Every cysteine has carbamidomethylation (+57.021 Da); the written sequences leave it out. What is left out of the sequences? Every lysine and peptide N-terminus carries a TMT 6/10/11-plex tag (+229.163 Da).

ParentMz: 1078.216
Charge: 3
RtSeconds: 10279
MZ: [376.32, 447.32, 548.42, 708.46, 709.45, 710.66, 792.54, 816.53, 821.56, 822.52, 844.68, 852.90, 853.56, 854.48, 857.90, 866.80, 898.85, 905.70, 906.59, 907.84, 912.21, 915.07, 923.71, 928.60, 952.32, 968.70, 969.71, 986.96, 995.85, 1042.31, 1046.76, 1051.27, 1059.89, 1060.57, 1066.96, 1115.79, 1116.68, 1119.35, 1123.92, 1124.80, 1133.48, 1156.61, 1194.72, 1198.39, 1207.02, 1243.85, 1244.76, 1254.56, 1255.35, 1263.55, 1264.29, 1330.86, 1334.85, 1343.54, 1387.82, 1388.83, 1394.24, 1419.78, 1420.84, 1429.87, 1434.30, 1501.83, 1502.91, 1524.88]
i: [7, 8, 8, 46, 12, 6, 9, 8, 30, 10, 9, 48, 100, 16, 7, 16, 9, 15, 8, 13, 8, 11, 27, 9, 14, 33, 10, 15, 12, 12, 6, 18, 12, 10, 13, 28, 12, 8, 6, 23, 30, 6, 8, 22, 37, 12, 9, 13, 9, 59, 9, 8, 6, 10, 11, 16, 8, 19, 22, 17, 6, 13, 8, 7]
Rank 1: HTGPGILSMAN[Ammonia-loss]AGPNTNGSQFFICTAK
Probability correct: 40%
Next best: HTGPGILSMANAGPN[Ammonia-loss]TNGSQFFICTAK (confidence 30%)
The peaks do not settle the modification site.
Ion assignments for the first candidate: 376.32 y1 | 447.32 y2 | 548.42 y3 | 708.46 y4 | 821.56 y5 | 968.70 y6 | 1115.79 y7 | 1243.85 y8 | 1330.86 y9 | 1387.82 y10 | 1501.83 y11 | 907.84 y14++ | 792.54 b6 | 905.70 b7 | 1194.72 b10 | 1419.78 b13 | 866.80 b16++ | 923.71 b17++ | 952.32 b18++ | 995.85 b19++ | 1059.89 b20++ | 1133.48 b21++ | 1207.02 b22++ | 1263.55 b23++ | 1343.54 b24++ | 1046.76 y18-H2O++ | 709.45 y4 M+1 | 822.52 y5 M+1 | 906.59 b7 M+1 | 969.71 y6 M+1 | 1116.68 y7 M+1 | 1244.76 y8 M+1 | 1502.91 y11 M+1

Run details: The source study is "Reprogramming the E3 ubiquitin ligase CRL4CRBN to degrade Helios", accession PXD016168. Biological source: Homo sapiens. The sample: run type: fraction series; strain: Jurkat; material: cells; health: T-cell acute lymphoblastic leukemia cell line; time: 4 hours; tmt channels: vehicle (DMSO) x3, ALV1 1 µM, ALV2 1 µM; fraction: 17. The enzyme used for digestion was trypsin. The measurements used Orbitrap Fusion Lumos as the mass spectrometer and CID for fragmentation. Fragment masses are of low resolution, good to about 0.5 m/z.